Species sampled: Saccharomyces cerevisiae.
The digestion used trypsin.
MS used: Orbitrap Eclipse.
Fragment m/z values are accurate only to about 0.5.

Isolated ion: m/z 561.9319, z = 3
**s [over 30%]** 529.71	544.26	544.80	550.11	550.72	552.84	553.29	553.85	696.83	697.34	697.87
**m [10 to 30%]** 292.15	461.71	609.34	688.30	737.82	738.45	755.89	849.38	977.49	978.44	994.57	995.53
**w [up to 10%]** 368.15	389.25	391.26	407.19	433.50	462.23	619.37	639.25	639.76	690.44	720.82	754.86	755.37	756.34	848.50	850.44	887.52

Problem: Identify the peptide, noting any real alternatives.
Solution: YQDLSNKDTDLTDR
Estimated confidence: near certain

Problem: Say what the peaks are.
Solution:
  696.83 y12^2+
  292.15 b2
  849.38 b7
  639.76 y11^2+
  619.37 y5
  391.26 y3
  755.37 b13^2+
  407.19 b3
  850.44 b7 13C

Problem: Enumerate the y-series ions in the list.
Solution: y3, y5, y11 and y12.

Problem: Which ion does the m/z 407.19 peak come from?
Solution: The ion b3 accounts for m/z 407.19: the first 3 residues (YQD), charge 1+.

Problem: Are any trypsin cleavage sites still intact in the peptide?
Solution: No cut occurred after K7, so the count is 1.

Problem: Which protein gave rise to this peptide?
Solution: EH domain-containing and endocytosis protein 1 (EDE1, P34216), residues 802 to 815.